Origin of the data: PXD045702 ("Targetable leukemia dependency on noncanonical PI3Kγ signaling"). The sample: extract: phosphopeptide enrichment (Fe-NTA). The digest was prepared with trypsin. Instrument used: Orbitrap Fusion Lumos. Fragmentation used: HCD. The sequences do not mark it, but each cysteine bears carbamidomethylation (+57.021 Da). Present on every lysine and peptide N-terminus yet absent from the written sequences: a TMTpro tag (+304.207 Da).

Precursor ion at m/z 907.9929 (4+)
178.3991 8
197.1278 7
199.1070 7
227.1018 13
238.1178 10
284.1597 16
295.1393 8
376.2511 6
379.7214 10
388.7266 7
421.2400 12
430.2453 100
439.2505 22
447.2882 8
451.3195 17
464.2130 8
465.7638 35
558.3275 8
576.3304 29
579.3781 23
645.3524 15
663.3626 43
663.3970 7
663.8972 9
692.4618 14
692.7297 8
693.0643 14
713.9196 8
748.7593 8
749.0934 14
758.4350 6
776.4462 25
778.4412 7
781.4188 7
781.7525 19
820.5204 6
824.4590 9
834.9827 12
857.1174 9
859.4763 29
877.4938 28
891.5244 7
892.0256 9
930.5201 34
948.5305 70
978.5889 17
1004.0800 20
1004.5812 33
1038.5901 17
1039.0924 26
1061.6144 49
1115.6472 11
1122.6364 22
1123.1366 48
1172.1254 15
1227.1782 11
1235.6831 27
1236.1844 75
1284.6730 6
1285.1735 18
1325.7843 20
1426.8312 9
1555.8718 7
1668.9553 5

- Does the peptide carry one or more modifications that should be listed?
  Yep: phosphorylation on S13.

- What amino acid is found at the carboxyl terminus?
  The residue is lysine (K).

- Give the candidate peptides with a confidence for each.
  AAESLTAIPEPAS[Phospho]PQLLETPIHASQIQK
Estimated confidence: 99%

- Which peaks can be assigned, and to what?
  199.11 (int. TP) | 227.10 (int. PE) | 376.25 (b1) | 447.29 (b2) | 451.32 (y1) | 558.33 (y7²⁺) | 576.33 (b3) | 579.38 (y2) | 645.35 (b4-H2O) | 663.36 (b4) | 663.40 (y9²⁺) | 663.90 (y9²⁺ isotope) | 692.46 (y3) | 713.92 (y10²⁺) | 758.44 (b5-H2O) | 776.45 (b5) | 778.44 (y11²⁺) | 781.42 (y18³⁺) | 781.75 (y18³⁺ isotope) | 820.52 (y4) | 834.98 (y12²⁺) | 859.48 (b6-H2O) | 877.49 (b6) | 891.52 (y13²⁺) | 892.03 (y13²⁺ isotope) | 930.52 (b7-H2O) | 948.53 (b7) | 978.59 (y6) | 1004.08 (y15²⁺) | 1004.58 (y15²⁺ isotope) | 1038.59 (y16-H3PO4²⁺) | 1039.09 (y16-H3PO4²⁺ isotope) | 1061.61 (b8) | 1115.65 (y7) | 1122.64 (y18-H3PO4²⁺) | 1123.14 (y18-H3PO4²⁺ isotope) | 1235.68 (y20-H3PO4²⁺) | 1236.18 (y20-H3PO4²⁺ isotope) | 1284.67 (y20²⁺) | 1285.17 (y20²⁺ isotope) | 1325.78 (y9) | 1426.83 (y10) | 1555.87 (y11) | 1668.96 (y12)

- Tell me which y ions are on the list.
  y1, y2, y3, y4, y6, y7, y9, y10, y11, y12, y13, y15, y18 and y20.